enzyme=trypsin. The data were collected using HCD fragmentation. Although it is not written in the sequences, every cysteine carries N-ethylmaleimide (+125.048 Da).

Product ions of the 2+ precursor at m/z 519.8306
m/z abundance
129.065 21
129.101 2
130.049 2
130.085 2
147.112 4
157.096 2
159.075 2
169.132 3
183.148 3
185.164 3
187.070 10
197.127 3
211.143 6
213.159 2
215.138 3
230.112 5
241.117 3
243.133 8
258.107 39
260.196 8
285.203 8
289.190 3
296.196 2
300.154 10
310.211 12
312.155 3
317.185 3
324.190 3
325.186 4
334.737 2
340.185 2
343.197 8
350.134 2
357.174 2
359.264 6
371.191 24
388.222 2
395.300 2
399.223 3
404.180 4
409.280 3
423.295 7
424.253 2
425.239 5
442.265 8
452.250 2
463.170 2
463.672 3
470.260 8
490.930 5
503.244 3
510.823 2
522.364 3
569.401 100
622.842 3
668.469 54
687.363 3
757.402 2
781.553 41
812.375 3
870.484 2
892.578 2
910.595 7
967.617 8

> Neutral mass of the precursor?
With 1.00728 as the proton mass, (m/z − 1.00728) × 2 = 1037.647 Da.

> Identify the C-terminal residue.
Residue: lysine (K).

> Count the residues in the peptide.
The peptide has 10 residues.

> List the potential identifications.
AGELVPLVLK, probability 0.99

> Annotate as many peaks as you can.
y1	147.112
y2	260.196
y3	359.264
y5	569.401
y5^2	285.203
y6	668.469
y6^2	334.737
y7	781.553
y8	910.595
y9	967.617
b2	129.065
b3	258.107
b4	371.191
b5	470.260
y1-H2O	129.101
y1-NH3	130.085
y8-H2O	892.578
b5-H2O	452.250
a3	230.112
a4	343.197
a5	442.265
parent-H2O^2	510.823
int. GE-CO	159.075
int. VP-CO	169.132
int. PL-CO	183.148
int. LV-CO	185.164
int. GE	187.070
int. VP	197.127
int. PL	211.143
int. LV	213.159
int. EL-CO	215.138
int. EL	243.133
int. GEL	300.154
int. LVP	310.211
int. GELV	399.223
int. VPLV	409.280
int. LVPL	423.295

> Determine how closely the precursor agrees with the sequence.
The m/z calculates to 519.8315, so the error is -1.8 ppm.

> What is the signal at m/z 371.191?
The peak at m/z 371.191 is assigned to b4, which represents the first 4 residues (AGEL), charge 1+.

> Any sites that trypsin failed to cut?
No missed cleavages.

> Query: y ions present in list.
y1, y2, y3, y5, y6, y7, y8 and y9.